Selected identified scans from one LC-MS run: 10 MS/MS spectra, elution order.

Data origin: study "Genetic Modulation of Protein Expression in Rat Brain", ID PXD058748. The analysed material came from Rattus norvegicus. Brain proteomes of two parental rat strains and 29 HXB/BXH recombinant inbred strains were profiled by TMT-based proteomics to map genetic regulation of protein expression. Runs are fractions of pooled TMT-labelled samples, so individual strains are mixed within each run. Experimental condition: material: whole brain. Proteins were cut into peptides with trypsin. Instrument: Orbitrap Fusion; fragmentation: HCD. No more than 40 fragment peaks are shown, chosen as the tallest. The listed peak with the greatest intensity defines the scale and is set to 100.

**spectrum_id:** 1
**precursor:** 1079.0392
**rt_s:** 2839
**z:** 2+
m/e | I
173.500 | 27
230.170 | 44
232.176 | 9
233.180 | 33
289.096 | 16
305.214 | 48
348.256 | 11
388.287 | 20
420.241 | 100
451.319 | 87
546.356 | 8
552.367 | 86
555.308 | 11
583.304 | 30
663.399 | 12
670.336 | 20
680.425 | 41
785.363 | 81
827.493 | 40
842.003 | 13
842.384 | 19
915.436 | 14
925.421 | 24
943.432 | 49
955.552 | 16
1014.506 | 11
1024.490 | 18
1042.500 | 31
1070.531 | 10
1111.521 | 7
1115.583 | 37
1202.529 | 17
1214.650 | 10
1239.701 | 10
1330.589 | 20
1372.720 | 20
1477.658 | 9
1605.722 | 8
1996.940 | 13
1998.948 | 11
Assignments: 451.319 = y1+; 552.367 = y2+; 680.425 = y3+; 827.493 = y4+; 955.552 = y5+; 1115.583 = y6+; 1214.650 = y7+; 1372.720 = y9+; 420.241 = b1+; 583.304 = b2+; 670.336 = b3+; 785.363 = b4+; 842.384 = b5+; 943.432 = b6+; 1042.500 = b7+; 1202.529 = b8+; 1330.589 = b9+; 1477.658 = b10+; 1605.722 = b11+; 663.399 = y3-NH3+; 925.421 = b6-H2O+; 1024.490 = b7-H2O+; 555.308 = a2+; 915.436 = a6+; 1014.506 = a7+; 1070.531 = prec-NH3++; 289.096 = internal-C(cam)Q; 305.214 = intact tag
Best match: (tmtpro)-DYSDGTVC(cam)QFQTK(tmtpro) [0.99]
Mass error: -3.1 ppm | Bond coverage: 12 of 12 | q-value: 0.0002

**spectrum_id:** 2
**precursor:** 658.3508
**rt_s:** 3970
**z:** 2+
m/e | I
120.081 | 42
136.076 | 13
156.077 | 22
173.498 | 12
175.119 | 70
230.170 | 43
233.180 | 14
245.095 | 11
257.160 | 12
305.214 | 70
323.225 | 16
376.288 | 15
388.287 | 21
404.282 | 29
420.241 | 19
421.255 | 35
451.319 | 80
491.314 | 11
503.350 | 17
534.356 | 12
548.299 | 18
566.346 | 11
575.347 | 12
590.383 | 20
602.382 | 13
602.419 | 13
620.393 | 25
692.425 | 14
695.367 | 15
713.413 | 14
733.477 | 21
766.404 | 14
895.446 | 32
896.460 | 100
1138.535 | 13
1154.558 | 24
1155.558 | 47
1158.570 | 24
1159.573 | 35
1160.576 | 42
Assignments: 175.119 = y1+; 421.255 = y3+; 896.460 = y8+; 420.241 = b1+; 548.299 = b3+; 695.367 = b4+; 766.404 = b5+; 895.446 = b6+; 257.160 = y2-NH3+; 120.081 = imm. F; 305.214 = intact tag
Best match: (tmtpro)-DGAFAEFVR [0.99]
Mass error: -1.7 ppm | Bond coverage: 6 of 8 | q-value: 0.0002

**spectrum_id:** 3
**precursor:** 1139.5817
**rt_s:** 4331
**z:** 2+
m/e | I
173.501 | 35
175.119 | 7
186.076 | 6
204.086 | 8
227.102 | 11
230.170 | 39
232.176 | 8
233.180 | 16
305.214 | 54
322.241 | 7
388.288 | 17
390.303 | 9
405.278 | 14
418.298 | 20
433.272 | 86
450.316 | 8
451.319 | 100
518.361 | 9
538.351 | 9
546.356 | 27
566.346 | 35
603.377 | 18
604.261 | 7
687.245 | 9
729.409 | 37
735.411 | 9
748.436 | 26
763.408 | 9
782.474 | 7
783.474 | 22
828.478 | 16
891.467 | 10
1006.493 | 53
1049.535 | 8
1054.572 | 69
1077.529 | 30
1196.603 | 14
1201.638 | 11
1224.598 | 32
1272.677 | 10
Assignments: 451.319 = y1+; 566.346 = y2+; 729.409 = y3+; 828.478 = y4+; 1054.572 = y6+; 1201.638 = y7+; 1272.677 = y8+; 433.272 = b1+; 546.356 = b2+; 603.377 = b3+; 763.408 = b4+; 891.467 = b5+; 1006.493 = b6+; 1077.529 = b7+; 1224.598 = b8+; 405.278 = a1+; 518.361 = a2+; 735.411 = a4+; 1049.535 = a7+; 1196.603 = a8+; 227.102 = internal-PE; 604.261 = internal-PEVYD; 305.214 = intact tag
Best match: (tmtpro)-QLGC(cam)QDAFPEVYDK(tmtpro) [0.99]
Mass error: -4.7 ppm | Bond coverage: 12 of 13 | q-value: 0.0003

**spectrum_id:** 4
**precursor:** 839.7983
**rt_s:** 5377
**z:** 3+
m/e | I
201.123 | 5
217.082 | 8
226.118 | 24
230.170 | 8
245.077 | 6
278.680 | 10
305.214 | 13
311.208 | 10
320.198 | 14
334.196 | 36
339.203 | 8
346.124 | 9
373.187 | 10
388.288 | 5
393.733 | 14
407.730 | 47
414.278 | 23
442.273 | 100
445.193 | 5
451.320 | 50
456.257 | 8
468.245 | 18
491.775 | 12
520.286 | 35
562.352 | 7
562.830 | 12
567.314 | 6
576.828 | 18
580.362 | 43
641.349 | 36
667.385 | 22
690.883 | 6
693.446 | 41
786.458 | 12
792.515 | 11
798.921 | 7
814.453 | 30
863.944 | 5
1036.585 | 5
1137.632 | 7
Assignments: 451.320 = y1+; 580.362 = y2+; 693.446 = y3+; 792.515 = y4+; 1036.585 = y6+; 1137.632 = y7+; 442.273 = b1+; 667.385 = b3+; 334.196 = b3++; 814.453 = b4+; 407.730 = b4++; 456.257 = b5++; 491.775 = b6++; 520.286 = b7++; 576.828 = b8++; 641.349 = b9++; 690.883 = b10++; 798.921 = b12++; 562.352 = y2-H2O+; 414.278 = a1+; 786.458 = a4+; 201.123 = internal-VT; 217.082 = internal-TD; 226.118 = internal-PQ; 245.077 = internal-DE; 339.203 = internal-PAGL; 346.124 = internal-TDE; 373.187 = internal-PQF; 445.193 = internal-EVTD; 468.245 = internal-PAGLE; 567.314 = internal-PAGLEV; 305.214 = intact tag
Best match: (tmtpro)-HPQFPAGLEVTDEVLEK(tmtpro) [0.99]
Mass error: -1.6 ppm | Bond coverage: 15 of 16 | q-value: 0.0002

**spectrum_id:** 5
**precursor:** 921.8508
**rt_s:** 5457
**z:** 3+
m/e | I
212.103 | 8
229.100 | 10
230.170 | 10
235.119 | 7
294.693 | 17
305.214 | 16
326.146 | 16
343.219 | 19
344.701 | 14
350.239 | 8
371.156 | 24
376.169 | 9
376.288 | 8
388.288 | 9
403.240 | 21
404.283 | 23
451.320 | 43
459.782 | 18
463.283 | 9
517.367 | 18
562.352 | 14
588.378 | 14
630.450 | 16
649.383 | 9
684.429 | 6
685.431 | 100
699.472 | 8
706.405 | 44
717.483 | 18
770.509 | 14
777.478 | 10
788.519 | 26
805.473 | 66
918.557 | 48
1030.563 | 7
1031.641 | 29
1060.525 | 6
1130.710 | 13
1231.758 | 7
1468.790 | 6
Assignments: 451.320 = y1+; 588.378 = y2+; 294.693 = y2++; 685.431 = y3+; 343.219 = y3++; 463.283 = b2+; 562.352 = b3+; 649.383 = b4+; 706.405 = b5+; 805.473 = b6+; 918.557 = b7+; 1031.641 = b8+; 1130.710 = b9+; 1231.758 = b10+; 1030.563 = y6-CH4SO+; 1468.790 = y10-CH4SO+; 777.478 = a6+; 212.103 = internal-PN; 235.119 = internal-PH; 326.146 = internal-PNN; 305.214 = intact tag
Best match: (tmtpro)-GTVSGVLLVTPNNIM(ox)FDPHK(tmtpro) [0.99]
Mass error: +0.7 ppm | Bond coverage: 12 of 19 | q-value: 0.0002

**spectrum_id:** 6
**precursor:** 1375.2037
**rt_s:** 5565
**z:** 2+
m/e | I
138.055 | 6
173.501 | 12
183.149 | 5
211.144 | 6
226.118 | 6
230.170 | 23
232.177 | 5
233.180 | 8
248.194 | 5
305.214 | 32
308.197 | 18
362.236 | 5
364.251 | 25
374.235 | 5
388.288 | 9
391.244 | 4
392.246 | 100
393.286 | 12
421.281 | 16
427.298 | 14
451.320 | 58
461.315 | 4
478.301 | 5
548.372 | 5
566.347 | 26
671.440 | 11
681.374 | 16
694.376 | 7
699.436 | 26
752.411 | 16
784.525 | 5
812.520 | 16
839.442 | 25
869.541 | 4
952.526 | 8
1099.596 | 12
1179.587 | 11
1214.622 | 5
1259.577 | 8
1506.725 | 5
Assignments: 451.320 = y1+; 566.347 = y2+; 681.374 = y3+; 752.411 = y4+; 839.442 = y5+; 952.526 = y6+; 1099.596 = y7+; 1214.622 = y8+; 1506.725 = y10+; 1179.587 = y19++; 392.246 = b1+; 699.436 = b4+; 812.520 = b5+; 869.541 = b6+; 364.251 = a1+; 671.440 = a4+; 784.525 = a5+; 183.149 = internal-PL-CO; 211.144 = internal-PL; 308.197 = internal-PPL; 421.281 = internal-PPLI; 478.301 = internal-PPLIG; 305.214 = intact tag
Best match: (tmtpro)-SPPLIGSESAYEDFLSADDK(tmtpro) [0.99]
Mass error: -2.3 ppm | Bond coverage: 13 of 19 | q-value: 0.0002

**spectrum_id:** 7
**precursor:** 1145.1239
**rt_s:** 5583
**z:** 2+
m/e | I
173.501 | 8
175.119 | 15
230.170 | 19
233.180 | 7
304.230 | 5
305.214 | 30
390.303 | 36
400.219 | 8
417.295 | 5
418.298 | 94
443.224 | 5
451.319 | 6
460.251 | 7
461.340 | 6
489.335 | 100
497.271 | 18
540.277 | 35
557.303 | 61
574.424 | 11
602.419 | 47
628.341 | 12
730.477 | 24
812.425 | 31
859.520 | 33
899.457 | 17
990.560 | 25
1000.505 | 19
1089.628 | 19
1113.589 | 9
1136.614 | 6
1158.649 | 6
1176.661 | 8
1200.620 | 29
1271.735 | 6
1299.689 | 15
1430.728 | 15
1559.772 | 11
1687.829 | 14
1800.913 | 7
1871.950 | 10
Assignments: 175.119 = y1+; 460.251 = y4+; 557.303 = y5+; 628.341 = y6+; 812.425 = y8+; 899.457 = y9+; 1000.505 = y10+; 1113.589 = y11+; 1200.620 = y12+; 1299.689 = y13+; 1430.728 = y14+; 1559.772 = y15+; 1687.829 = y16+; 1800.913 = y17+; 1871.950 = y18+; 418.298 = b1+; 489.335 = b2+; 602.419 = b3+; 730.477 = b4+; 859.520 = b5+; 990.560 = b6+; 1089.628 = b7+; 1176.661 = b8+; 443.224 = y4-NH3+; 540.277 = y5-NH3+; 1158.649 = b8-H2O+; 1271.735 = b9-H2O+; 390.303 = a1+; 461.340 = a2+; 574.424 = a3+; 1136.614 = prec-NH3++; 305.214 = intact tag
Best match: (tmtpro)-LAIQEMVSLTSPSAPPTSR [0.99]
Mass error: -1.7 ppm | Bond coverage: 15 of 18 | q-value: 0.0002

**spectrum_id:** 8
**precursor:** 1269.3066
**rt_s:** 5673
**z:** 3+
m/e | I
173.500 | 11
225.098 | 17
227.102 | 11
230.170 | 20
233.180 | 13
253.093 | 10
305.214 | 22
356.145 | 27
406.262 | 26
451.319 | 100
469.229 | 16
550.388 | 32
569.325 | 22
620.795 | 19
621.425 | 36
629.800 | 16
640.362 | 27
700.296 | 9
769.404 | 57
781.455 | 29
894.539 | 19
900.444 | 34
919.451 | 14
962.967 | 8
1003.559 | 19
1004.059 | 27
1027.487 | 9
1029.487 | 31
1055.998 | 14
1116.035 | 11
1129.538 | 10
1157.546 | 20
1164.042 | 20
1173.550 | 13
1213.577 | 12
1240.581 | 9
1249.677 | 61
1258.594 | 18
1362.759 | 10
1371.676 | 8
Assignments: 451.319 = y1+; 550.388 = y2+; 621.425 = y3+; 781.455 = y4+; 894.539 = y5+; 1249.677 = y8+; 1362.759 = y9+; 406.262 = b1+; 569.325 = b2+; 640.362 = b3+; 769.404 = b4+; 900.444 = b5+; 1029.487 = b6+; 1157.546 = b7+; 1258.594 = b8+; 1371.676 = b9+; 919.451 = b13++; 962.967 = b14++; 1027.487 = b15++; 1055.998 = b16++; 1129.538 = b17++; 1240.581 = b8-H2O+; 1164.042 = b18-H2O++; 1213.577 = b19-H2O++; 225.098 = internal-HS; 227.102 = internal-PE; 253.093 = internal-DH; 356.145 = internal-PEE; 469.229 = internal-LPEE; 700.296 = internal-PEELC(cam)A; 305.214 = intact tag
Best match: (tmtpro)-TYAEMEQTITLDHSEGFSVLPEELC(cam)AVK(tmtpro) [0.99]
Mass error: -2.8 ppm | Bond coverage: 21 of 27 | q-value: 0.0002

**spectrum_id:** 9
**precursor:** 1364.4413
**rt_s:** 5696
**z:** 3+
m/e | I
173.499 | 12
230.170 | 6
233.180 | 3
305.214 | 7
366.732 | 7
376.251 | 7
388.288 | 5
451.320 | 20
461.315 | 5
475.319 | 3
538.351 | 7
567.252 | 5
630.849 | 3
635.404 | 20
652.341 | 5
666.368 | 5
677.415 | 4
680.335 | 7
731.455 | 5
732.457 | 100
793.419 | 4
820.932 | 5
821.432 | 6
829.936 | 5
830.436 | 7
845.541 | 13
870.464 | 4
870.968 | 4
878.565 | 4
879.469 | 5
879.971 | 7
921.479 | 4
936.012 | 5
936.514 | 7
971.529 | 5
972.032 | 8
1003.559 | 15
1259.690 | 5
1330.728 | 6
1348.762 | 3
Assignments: 451.320 = y1+; 538.351 = y2+; 635.404 = y3+; 732.457 = y4+; 366.732 = y4++; 845.541 = y5+; 461.315 = b1+; 1259.690 = b9+; 1330.728 = b10+; 829.936 = b14++; 879.469 = b15++; 936.012 = b16++; 971.529 = b17++; 820.932 = b14-H2O++; 870.464 = b15-H2O++; 305.214 = intact tag; 821.432 = b14-H2O++ isotope; 830.436 = b14++ isotope; 870.968 = b15-H2O++ isotope; 879.971 = b15++ isotope; 936.514 = b16++ isotope; 972.032 = b17++ isotope
Best match: (tmtpro)-RPESVGSLEAPGSSVIAAPPSGGGNILQTLVLPPSK(tmtpro) [0.90]
Mass error: +2.4 ppm | Bond coverage: 12 of 35 | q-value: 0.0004

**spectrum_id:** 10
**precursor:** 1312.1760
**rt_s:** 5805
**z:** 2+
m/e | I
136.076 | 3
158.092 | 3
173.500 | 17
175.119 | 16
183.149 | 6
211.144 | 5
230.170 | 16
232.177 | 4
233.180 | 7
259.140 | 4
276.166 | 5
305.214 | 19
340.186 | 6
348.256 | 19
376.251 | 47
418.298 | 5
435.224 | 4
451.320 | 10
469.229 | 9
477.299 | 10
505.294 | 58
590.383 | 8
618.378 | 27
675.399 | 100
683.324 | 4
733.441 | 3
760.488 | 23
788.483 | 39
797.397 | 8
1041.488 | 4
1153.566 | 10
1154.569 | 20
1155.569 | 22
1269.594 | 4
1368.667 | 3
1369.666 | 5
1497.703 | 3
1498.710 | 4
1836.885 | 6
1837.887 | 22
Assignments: 175.119 = y1+; 276.166 = y2+; 797.397 = y6+; 1153.566 = y9+; 376.251 = b1+; 505.294 = b2+; 618.378 = b3+; 675.399 = b4+; 788.483 = b5+; 158.092 = y1-NH3+; 259.140 = y2-NH3+; 348.256 = a1+; 477.299 = a2+; 590.383 = a3+; 760.488 = a5+; 183.149 = internal-IP-CO; 211.144 = internal-IP; 340.186 = internal-PLE; 469.229 = internal-PLEE; 683.324 = internal-PLEEVD; 136.076 = imm. Y; 305.214 = intact tag
Best match: (tmtpro)-AELGIPLEEVDLNEMNYLTR [0.90]
Mass error: -6.1 ppm | Bond coverage: 9 of 19 | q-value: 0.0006